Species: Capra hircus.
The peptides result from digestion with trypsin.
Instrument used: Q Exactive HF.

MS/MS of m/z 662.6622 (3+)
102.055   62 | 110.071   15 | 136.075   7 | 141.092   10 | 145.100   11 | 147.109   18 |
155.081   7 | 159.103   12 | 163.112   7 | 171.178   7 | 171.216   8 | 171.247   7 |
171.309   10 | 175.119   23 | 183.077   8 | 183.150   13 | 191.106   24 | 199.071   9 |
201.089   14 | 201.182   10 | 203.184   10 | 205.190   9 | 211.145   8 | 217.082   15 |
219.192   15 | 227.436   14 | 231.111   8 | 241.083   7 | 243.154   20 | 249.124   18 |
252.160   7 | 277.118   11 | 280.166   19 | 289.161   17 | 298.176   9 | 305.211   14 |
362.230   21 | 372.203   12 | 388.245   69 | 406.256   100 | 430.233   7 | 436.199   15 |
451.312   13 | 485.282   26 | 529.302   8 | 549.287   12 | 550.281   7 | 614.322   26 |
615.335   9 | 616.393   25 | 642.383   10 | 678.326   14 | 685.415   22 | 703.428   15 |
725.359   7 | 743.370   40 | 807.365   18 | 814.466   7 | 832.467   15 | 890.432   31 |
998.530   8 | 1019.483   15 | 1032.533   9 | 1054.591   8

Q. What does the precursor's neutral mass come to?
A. With 1.00728 as the proton mass, (m/z − 1.00728) × 3 = 1984.965 Da.

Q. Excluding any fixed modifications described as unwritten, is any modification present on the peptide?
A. Yes. What should be reported: an iTRAQ 8-plex tag on the N-terminus and oxidation on M12.

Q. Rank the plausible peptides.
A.
- [+304.2054]-TPLSEAEFEEIM[+15.9949]NR - 0.99

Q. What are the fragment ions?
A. y1 +R at 175.12; y2 +N at 289.16; y3 +M[+15.9949] at 436.20; y4 +I at 549.29; y5 +E at 678.33; y6 +E at 807.37; b1 +[+304.2054]-T at 406.26; b3 +PL at 616.39; b4 +S at 703.43; b5 +E at 832.47; b7 +AE at 1032.53; y4-CH4SO at 485.28; y5-CH4SO at 614.32; y6-CH4SO at 743.37; y7-CH4SO at 890.43; y8-CH4SO at 1019.48; b4-H2O at 685.42; b5-H2O at 814.47; int(PLS-H2O) at 280.17; int(PLS) at 298.18; E immonium at 102.06; intact tag at 305.21

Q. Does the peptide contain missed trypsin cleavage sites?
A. The peptide contains none.

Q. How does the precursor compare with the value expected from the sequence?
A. The mass error is -3.6 ppm, as the calculated m/z is 662.6646.

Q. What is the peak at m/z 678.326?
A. m/z 678.326 is y5: the last 5 residues (EIMNR), charge 1+.

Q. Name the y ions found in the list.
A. y1, y2, y3, y4, y5 and y6.